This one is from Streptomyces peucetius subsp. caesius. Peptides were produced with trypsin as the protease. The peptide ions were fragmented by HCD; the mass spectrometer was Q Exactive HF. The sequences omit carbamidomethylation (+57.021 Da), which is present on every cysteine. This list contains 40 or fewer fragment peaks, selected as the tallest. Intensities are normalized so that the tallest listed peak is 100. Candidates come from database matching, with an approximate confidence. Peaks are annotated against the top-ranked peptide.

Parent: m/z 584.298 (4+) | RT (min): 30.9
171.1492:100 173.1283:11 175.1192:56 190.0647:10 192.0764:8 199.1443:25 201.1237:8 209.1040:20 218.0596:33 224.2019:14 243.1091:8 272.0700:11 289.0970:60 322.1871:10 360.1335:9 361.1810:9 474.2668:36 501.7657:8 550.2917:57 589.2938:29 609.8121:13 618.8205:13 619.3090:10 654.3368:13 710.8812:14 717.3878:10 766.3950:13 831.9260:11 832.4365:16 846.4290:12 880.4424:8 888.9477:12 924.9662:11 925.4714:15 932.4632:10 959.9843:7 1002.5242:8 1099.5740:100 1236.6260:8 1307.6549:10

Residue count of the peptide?
22 residues long.

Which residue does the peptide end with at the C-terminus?
R (arginine).

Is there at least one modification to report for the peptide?
Nope.

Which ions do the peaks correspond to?
y10 1099.5740; a2 171.1492; internal-CGA 289.0970; y10++ 550.2917; y1 175.1192; y4 474.2668; internal-CG 218.0596; y5 589.2938; b2 199.1443; internal-AH 209.1040; y13++ 710.8812; y11++ 618.8205; y14-NH3++ 766.3950; y12++ 654.3368; y11-H2O++ 609.8121; y7 846.4290; y16++ 888.9477; y15++ 831.9260; y12 1307.6549; internal-LAH 322.1871; y6 717.3878; internal-CG-CO 190.0647; internal-CGAA 360.1335; y3 361.1810; y9 1002.5242; y9++ 501.7657; y16-NH3++ 880.4424; y11 1236.6260; internal-NQ 243.1091; y18++ 959.9843

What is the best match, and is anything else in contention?
VVCGAANNQLAHPGVEKDLADR
Confidence in the match: 99%

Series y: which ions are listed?
y1, y3, y4, y5, y6, y7, y9, y10, y11, y12, y13, y15, y16 and y18.

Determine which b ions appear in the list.
b2.

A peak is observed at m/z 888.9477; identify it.
The annotation at m/z 888.9477 is y16++, which stands for the last 16 residues (NNQLAHPGVEKDLADR), charge 2+.